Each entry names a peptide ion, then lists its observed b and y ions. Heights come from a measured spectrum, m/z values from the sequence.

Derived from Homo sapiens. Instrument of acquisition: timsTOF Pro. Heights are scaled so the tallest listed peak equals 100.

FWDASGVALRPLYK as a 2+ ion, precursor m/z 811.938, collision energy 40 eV
310.176 -> 89.8 = y2
334.155 -> 50.0 = b2
449.182 -> 71.6 = b3
520.219 -> 51.1 = b4
520.313 -> 100.0 = y4
607.251 -> 59.1 = b5
676.414 -> 86.4 = y5
763.341 -> 13.6 = b7
789.498 -> 85.2 = y6
834.378 -> 48.9 = b8
860.535 -> 61.4 = y7
947.462 -> 28.4 = b9
959.604 -> 27.3 = y8
1016.625 -> 47.7 = y9
1103.563 -> 11.4 = b10
1103.657 -> 11.4 = y10
1174.694 -> 11.4 = y11
1289.721 -> 26.1 = y12
1313.700 -> 28.4 = b12

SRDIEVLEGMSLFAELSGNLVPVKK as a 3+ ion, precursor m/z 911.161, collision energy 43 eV
275.208 -> 14.8 = y2
359.167 -> 16.7 = b3
374.276 -> 14.0 = y3
407.227 -> 39.7 = b7^2+
471.293 -> 9.3 = y9^2+
471.329 -> 100.0 = y4
471.748 -> 34.3 = b8^2+
472.251 -> 15.6 = b4
500.259 -> 17.5 = b9^2+
527.835 -> 20.2 = y10^2+
565.779 -> 36.2 = b10^2+
570.397 -> 19.5 = y5
601.294 -> 21.0 = b5
609.295 -> 26.5 = b11^2+
627.874 -> 12.8 = y12^2+
665.837 -> 9.7 = b12^2+
683.481 -> 21.4 = y6
700.362 -> 16.3 = b6
701.409 -> 16.3 = y13^2+
739.371 -> 35.8 = b13^2+
774.890 -> 16.3 = b14^2+
797.524 -> 9.3 = y7
813.446 -> 30.3 = b7
839.411 -> 10.5 = b15^2+
854.546 -> 17.9 = y8
895.953 -> 18.7 = b16^2+
939.469 -> 17.9 = b17^2+
941.578 -> 21.0 = y9
942.489 -> 22.2 = b8
999.511 -> 22.2 = b9
1025.001 -> 14.0 = b19^2+
1054.662 -> 12.1 = y10
1081.544 -> 14.0 = b20^2+
1130.551 -> 7.8 = b10
1130.616 -> 3.9 = y21^2+
1183.704 -> 19.8 = y11
1217.583 -> 21.4 = b11
1254.742 -> 8.9 = y12
1330.667 -> 3.9 = b12
1401.810 -> 21.0 = y13
1477.736 -> 5.1 = b13
1548.773 -> 3.9 = b14

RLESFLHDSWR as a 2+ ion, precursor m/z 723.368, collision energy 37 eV
399.235 -> 13.4 = b3
448.230 -> 62.2 = y3
486.267 -> 52.4 = b4
563.257 -> 93.9 = y4
633.336 -> 45.1 = b5
700.316 -> 25.6 = y5
813.400 -> 12.2 = y6
960.469 -> 100.0 = y7
998.505 -> 29.3 = b8
1047.501 -> 26.8 = y8
1176.543 -> 31.7 = y9
1271.617 -> 72.0 = b10

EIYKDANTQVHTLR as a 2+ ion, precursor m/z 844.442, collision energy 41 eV
243.134 -> 40.6 = b2
389.251 -> 93.8 = y3
406.197 -> 64.1 = b3
526.310 -> 100.0 = y4
534.292 -> 79.7 = b4
625.378 -> 15.6 = y5
649.319 -> 90.6 = b5
720.356 -> 40.6 = b6
753.437 -> 70.3 = y6
854.484 -> 46.9 = y7
968.527 -> 34.4 = y8
1039.564 -> 62.5 = y9
1154.591 -> 32.8 = y10
1282.686 -> 62.5 = y11

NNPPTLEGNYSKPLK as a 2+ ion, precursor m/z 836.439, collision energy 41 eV
229.093 -> 70.5 = b2
260.197 -> 36.4 = y2
326.146 -> 63.6 = b3
357.250 -> 100.0 = y3
423.199 -> 32.6 = b4
485.345 -> 40.9 = y4
524.246 -> 21.2 = b5
572.377 -> 32.6 = y5
637.330 -> 25.8 = b6
735.440 -> 30.3 = y6
766.373 -> 8.3 = b7
906.504 -> 42.4 = y8
1035.547 -> 7.6 = y9
1100.501 -> 9.1 = b10
1148.631 -> 35.6 = y10
1187.533 -> 16.7 = b11
1249.679 -> 18.9 = y11
1315.628 -> 7.6 = b12
1346.731 -> 26.5 = y12
1443.784 -> 33.3 = y13

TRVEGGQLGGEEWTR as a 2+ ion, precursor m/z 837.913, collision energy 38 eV
357.224 -> 91.2 = b3
462.246 -> 43.8 = y3
486.267 -> 100.0 = b4
591.289 -> 73.7 = y4
600.310 -> 38.6 = b6
777.353 -> 98.2 = y6
834.374 -> 19.3 = y7
1084.538 -> 19.3 = b11
1189.560 -> 24.6 = y11
1213.581 -> 19.3 = b12
1500.708 -> 73.7 = b14

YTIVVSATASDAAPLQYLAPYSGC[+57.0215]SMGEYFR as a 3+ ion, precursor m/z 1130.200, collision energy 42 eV
265.118 -> 33.8 = b2
322.187 -> 22.5 = y2
378.202 -> 21.6 = b3
477.271 -> 15.1 = b4
485.251 -> 26.0 = y3
576.339 -> 32.0 = b5
614.293 -> 16.0 = y4
663.371 -> 15.1 = b6
671.315 -> 19.9 = y5
727.297 -> 100.0 = y12^2+
734.408 -> 15.1 = b7
762.816 -> 24.7 = y13^2+
802.355 -> 16.5 = y6
819.358 -> 9.1 = y14^2+
835.456 -> 28.6 = b8
889.387 -> 16.9 = y7
900.890 -> 16.0 = y15^2+
906.493 -> 31.2 = b9
964.919 -> 22.9 = y16^2+
993.525 -> 22.1 = b10
1049.418 -> 15.6 = y8
1069.987 -> 31.6 = y18^2+
1105.506 -> 14.7 = y19^2+
1106.439 -> 20.8 = y9
1108.552 -> 15.1 = b11
1141.024 -> 32.0 = y20^2+
1179.589 -> 25.1 = b12
1193.471 -> 4.3 = y10
1198.538 -> 38.1 = y21^2+
1242.054 -> 5.2 = y22^2+
1250.626 -> 14.3 = b13
1328.096 -> 23.4 = y24^2+
1407.131 -> 4.3 = y26^2+
1453.588 -> 10.8 = y12
1456.665 -> 13.4 = y27^2+
1460.763 -> 21.6 = b15
1524.625 -> 4.8 = y13

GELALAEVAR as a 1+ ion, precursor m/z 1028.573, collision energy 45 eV
300.155 -> 68.2 = b3
345.224 -> 63.5 = y3
371.193 -> 95.3 = b4
484.277 -> 100.0 = b5
555.314 -> 97.7 = b6
658.388 -> 28.2 = y6
729.425 -> 69.4 = y7

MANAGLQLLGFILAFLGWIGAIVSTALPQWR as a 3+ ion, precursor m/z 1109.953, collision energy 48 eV
361.198 -> 20.1 = y2
388.165 -> 25.0 = b4
445.186 -> 9.8 = b5
489.257 -> 19.3 = y3
558.270 -> 22.5 = b6
586.310 -> 100.0 = y4
686.329 -> 4.1 = b7
699.394 -> 31.6 = y5
706.406 -> 13.5 = y13^2+
770.431 -> 20.5 = y6
799.413 -> 5.3 = b8
871.478 -> 4.1 = y7
884.499 -> 9.4 = y16^2+
912.497 -> 39.7 = b9
958.510 -> 27.5 = y8
969.519 -> 11.1 = b10
1057.579 -> 10.7 = y9
1116.587 -> 19.7 = b11
1170.663 -> 22.1 = y10
1229.671 -> 4.5 = b12
1241.700 -> 18.8 = y11
1298.722 -> 4.5 = y12
1342.755 -> 4.9 = b13
1654.906 -> 4.1 = y15